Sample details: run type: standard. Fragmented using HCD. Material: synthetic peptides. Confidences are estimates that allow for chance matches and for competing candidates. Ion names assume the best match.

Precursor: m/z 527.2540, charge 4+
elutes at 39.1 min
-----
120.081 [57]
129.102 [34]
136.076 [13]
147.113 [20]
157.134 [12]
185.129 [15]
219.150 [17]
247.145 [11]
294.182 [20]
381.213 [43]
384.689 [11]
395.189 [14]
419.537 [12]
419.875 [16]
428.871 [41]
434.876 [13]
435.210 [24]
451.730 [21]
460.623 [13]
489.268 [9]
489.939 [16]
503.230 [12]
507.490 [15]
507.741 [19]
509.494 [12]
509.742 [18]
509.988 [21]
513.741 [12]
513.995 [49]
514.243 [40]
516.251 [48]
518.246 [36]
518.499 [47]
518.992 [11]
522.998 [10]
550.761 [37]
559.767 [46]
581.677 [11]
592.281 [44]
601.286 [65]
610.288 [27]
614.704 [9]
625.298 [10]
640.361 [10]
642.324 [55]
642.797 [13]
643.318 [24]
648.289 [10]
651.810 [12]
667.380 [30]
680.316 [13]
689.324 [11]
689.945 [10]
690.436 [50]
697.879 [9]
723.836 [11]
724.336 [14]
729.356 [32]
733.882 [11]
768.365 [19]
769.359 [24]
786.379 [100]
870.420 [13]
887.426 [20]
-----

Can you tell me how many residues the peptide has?
18 amino acid residues.

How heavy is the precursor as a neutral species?
2104.987 Da, from (m/z − 1.00728) × 4.

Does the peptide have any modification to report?
No, none to report.

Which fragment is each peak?
147.113 (y1); 294.182 (y2); 381.213 (y3); 642.324 (y5); 729.356 (y6); 786.379 (y7); 887.426 (y8); 640.361 (b5); 451.730 (b7++); 516.251 (b8++); 559.767 (b9++); 610.288 (b10++); 689.324 (b12++); 129.102 (y1-H2O); 625.298 (y5-NH3); 768.365 (y7-H2O); 769.359 (y7-NH3); 384.689 (y7-H2O++); 435.210 (y8-H2O++); 507.741 (b8-NH3++); 550.761 (b9-H2O++); 601.286 (b10-H2O++); 651.810 (b11-H2O++); 680.316 (b12-H2O++); 723.836 (b13-H2O++); 724.336 (b13-NH3++); 522.998 (p-NH3++++); 120.081 (imm. F)

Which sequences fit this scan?
KNLFHFDESTTGSNFSFK
Confidence in the match: 0.99

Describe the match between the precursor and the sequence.
Error in ppm: +0.7 (calculated m/z 527.2536).

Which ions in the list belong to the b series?
b5, b7, b8, b9, b10 and b12.